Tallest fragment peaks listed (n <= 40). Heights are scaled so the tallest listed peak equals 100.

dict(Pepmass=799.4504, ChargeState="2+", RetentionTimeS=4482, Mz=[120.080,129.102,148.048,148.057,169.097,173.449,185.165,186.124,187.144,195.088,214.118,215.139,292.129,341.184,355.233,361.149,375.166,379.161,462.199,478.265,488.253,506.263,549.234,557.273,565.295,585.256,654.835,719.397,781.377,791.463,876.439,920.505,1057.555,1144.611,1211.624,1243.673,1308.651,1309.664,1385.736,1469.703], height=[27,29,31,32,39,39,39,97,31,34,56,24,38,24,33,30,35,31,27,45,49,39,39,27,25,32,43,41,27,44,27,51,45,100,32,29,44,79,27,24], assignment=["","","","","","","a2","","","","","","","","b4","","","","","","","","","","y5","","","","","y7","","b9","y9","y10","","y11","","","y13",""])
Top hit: VIAAVSHELITSTTR
Confidence: firm, 99%
Other possibilities: none
Modifications: none
Error: +1.7 ppm
Bond coverage: 7 of 14
Taxon: Homo sapiens

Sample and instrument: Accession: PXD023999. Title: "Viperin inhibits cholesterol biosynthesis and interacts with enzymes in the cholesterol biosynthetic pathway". Species of origin: Homo sapiens. Digestion was done with trypsin. Recorded with HCD fragmentation (instrument: Orbitrap Fusion).